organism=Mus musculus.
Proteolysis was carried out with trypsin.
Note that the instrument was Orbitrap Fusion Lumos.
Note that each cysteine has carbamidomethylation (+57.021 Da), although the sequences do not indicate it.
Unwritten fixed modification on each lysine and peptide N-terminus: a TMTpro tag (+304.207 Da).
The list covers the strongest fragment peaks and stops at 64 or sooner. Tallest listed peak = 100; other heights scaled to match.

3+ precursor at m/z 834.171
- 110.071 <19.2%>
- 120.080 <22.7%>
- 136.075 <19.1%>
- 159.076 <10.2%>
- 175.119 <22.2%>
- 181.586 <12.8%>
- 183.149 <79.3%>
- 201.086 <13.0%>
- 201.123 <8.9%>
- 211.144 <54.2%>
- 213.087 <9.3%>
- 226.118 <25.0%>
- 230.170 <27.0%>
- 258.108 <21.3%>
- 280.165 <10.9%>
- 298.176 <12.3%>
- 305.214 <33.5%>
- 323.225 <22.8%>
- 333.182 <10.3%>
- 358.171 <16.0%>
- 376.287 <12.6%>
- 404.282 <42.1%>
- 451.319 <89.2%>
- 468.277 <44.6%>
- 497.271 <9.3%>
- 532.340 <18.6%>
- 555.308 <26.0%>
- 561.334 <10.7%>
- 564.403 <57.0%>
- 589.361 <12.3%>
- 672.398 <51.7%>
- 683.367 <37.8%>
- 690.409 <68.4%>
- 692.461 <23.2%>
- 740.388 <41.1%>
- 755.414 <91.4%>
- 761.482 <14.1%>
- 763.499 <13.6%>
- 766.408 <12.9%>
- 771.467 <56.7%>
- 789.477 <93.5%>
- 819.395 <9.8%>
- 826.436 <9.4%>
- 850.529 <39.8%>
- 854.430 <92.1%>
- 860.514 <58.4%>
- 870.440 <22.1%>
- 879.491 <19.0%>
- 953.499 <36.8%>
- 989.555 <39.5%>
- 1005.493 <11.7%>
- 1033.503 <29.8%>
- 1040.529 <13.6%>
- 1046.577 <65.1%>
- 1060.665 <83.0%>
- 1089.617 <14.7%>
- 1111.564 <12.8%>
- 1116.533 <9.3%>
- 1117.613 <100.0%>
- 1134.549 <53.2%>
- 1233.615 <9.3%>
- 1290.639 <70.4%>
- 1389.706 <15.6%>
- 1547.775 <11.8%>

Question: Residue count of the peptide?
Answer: The peptide has 19 residues.

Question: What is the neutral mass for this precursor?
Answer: Neutral mass: 2499.491 Da; formula: (m/z − 1.00728) × 3.

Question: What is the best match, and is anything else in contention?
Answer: VQGTVAEGAPIIPISAQLK, 99%

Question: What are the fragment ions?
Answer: 1117.61 [b9] | 789.48 [b5] | 451.32 [y1] | 1060.67 [y7] | 183.15 [internal PI-CO] | 690.41 [b4] | 1046.58 [b8] | 860.51 [b6] | 564.40 [y2] | 771.47 [b5-H2O] | 211.14 [internal PI] | 672.40 [b4-H2O] | 404.28 [b1] | 850.53 [y5] | 989.56 [b7] | 305.21 [tag ion] | 226.12 [internal GAP] | 692.46 [y3] | 258.11 [internal AEG] | 532.34 [b2] | 1089.62 [a9] | 761.48 [a5] | 763.50 [y4] | 201.09 [internal AE] | 376.29 [a1] | 589.36 [b3] | 298.18 [internal PIS] | 280.17 [internal PIS-H2O] | 159.08 [internal GT] | 497.27 [internal PISAQ] | 201.12 [internal TV]

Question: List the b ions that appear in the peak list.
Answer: b1, b2, b3, b4, b5, b6, b7, b8 and b9.

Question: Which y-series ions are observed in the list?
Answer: y1, y2, y3, y4, y5 and y7.

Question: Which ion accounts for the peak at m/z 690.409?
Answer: The annotation at m/z 690.409 is b4, which stands for the first 4 residues (VQGT), charge 1+.